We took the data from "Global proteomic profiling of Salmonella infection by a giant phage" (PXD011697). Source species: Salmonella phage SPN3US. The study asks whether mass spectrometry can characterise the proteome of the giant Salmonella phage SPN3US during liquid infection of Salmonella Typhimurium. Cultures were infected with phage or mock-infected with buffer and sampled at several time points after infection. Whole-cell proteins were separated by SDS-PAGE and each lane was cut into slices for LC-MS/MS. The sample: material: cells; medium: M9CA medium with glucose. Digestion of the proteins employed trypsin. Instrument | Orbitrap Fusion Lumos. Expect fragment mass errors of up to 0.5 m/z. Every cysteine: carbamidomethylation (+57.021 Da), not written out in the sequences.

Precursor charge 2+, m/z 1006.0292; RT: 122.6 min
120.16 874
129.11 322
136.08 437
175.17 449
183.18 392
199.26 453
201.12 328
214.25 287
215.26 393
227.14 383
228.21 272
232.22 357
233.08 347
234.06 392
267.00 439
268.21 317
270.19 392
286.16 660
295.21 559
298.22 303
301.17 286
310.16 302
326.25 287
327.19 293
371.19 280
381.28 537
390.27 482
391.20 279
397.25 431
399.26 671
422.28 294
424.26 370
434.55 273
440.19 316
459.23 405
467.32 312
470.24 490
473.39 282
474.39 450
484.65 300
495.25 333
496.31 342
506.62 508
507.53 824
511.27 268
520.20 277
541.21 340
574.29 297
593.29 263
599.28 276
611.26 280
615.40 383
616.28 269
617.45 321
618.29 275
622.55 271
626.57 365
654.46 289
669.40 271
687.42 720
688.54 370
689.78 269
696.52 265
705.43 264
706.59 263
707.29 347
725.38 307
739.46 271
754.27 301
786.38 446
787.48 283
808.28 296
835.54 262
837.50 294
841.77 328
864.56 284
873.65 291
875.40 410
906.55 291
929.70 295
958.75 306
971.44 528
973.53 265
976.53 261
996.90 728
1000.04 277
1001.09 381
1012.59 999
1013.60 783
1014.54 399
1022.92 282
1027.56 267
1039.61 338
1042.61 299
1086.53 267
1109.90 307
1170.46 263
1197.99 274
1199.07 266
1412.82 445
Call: TIAIKCTNVAAQAYLSMR
Match confidence: 90%
Modifications: only the fixed ones
Formula: C86H147N25O26S2
Share of listed intensity explained: 15%
Backbone bonds with an ion: 5 of 17
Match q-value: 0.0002
Observed mass: 2010.044 Da
Assigned peaks:
- Imm-Y, 136.08
- y1, 175.17
- b2, 215.26
- b3, 286.16
- b4-H2O, 381.28
- b4, 399.26
- y5 or b6-H2O, 669.40
- b6, 687.42
- b6 13C, 688.54
- a9, 973.53
- precursor-H2O²⁺, 996.90